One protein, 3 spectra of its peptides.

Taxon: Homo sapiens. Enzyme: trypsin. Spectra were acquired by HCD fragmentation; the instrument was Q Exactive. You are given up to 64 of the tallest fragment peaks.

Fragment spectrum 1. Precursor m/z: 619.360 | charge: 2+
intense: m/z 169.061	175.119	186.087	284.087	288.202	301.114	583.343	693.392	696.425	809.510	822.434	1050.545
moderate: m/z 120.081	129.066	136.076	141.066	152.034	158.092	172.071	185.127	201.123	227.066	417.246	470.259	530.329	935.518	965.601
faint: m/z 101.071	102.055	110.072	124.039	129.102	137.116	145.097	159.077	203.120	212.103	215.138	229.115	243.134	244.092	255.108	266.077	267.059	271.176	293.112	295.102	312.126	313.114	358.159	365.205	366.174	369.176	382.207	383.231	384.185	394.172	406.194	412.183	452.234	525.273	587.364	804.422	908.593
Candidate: NGTGVLILSPTR[+10.0083] [firm, 99%]
What each peak is: 172.071: b2 | 185.127: y1 | 255.108: b3-H2O | 312.126: b4-H2O | 313.114: b4-NH3 | 383.231: y3 | 412.183: b5-NH3 | 470.259: y4 | 583.343: y5 | 696.425: y6 | 809.510: y7 | 935.518: b10-NH3 | 965.601: y9

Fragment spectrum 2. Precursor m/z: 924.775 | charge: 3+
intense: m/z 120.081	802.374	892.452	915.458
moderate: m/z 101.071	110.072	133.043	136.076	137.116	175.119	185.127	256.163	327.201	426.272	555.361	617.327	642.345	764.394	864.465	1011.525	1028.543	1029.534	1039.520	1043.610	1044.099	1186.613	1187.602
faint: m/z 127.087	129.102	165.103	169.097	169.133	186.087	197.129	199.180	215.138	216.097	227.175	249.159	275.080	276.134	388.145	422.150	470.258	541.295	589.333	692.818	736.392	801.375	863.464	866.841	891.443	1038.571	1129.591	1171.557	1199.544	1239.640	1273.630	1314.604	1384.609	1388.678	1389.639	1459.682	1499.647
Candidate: R[+10.0083]TTTFFQFC[+57.0215]NADSGTLLC[+57.0215]TDVAAR[+10.0083] [firm, 99%]
What each peak is: 101.071: imm Q | 120.081: imm F | 133.043: imm C(cam) | 185.127: y1 | 186.087: internal NA | 197.129: internal TL-H2O | 199.180: internal LL-CO | 215.138: internal TL | 227.175: internal LL | 256.163: y2 | 275.080: internal C[+57.0215]N | 276.134: internal FQ | 327.201: y3 | 388.145: internal NADS | 422.150: internal FC[+57.0215]N | 426.272: y4 | 470.258: b4 | 541.295: y5 | 589.333: a5 | 617.327: b5 | 642.345: y6 | 692.818: b11 2+ | 764.394: b6 | 802.374: y7 | 892.452: b7 | 915.458: y8 | 1011.525: y9-NH3 | 1028.543: y9 | 1039.520: b8 | 1129.591: y10 | 1171.557: a9 | 1186.613: y11 | 1199.544: b9 | 1273.630: y12 | 1384.609: b11 | 1388.678: y13 | 1459.682: y14 | 1499.647: b12

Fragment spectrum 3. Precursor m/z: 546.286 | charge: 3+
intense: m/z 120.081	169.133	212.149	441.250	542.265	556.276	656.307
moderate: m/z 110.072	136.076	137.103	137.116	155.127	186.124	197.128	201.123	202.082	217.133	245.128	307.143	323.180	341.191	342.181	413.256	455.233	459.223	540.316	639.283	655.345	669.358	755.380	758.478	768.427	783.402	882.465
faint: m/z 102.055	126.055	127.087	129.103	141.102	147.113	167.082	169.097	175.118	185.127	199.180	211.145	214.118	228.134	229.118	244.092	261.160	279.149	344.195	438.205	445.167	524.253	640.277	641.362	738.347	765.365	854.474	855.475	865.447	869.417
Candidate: VPPFVDLNVNSNEGK[+8.0142] [firm, 98%]
What each peak is: 102.055: imm E | 120.081: imm F | 137.116: y1-H2O | 155.127: y1 | 169.133: a2 | 186.124: internal NV-CO | 197.128: b2 | 201.123: internal DL-CO | 202.082: internal NS | 212.149: y2 | 214.118: internal NV | 217.133: internal PF-CO | 228.134: internal LN | 229.118: internal DL | 244.092: internal NE | 245.128: internal PF | 323.180: y3-H2O | 341.191: y3 | 342.181: internal PPF | 344.195: internal PFV | 413.256: a4 | 438.205: y4-NH3 | 441.250: b4 | 445.167: internal NSNE | 455.233: y4 | 459.223: internal PFVD | 524.253: y5-H2O | 540.316: b5 | 542.265: y5 | 556.276: internal PPFVD | 639.283: y6-NH3 | 655.345: b6 | 656.307: y6 | 669.358: internal PPFVDL | 738.347: y7-NH3 | 755.380: y7 | 768.427: b7 | 854.474: a8 | 865.447: b8-NH3 | 869.417: y8 | 882.465: b8

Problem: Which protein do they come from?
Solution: ATP-dependent RNA helicase DDX18 (DDX18, Q9NVP1).

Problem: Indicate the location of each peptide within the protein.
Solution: NGTGVLILSPTR (250-261), RTTTFFQFCNADSGTLLCTDVAAR (464-487), VPPFVDLNVNSNEGK (617-631).

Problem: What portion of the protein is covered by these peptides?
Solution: Coverage: 51 of 670 residues, 8%.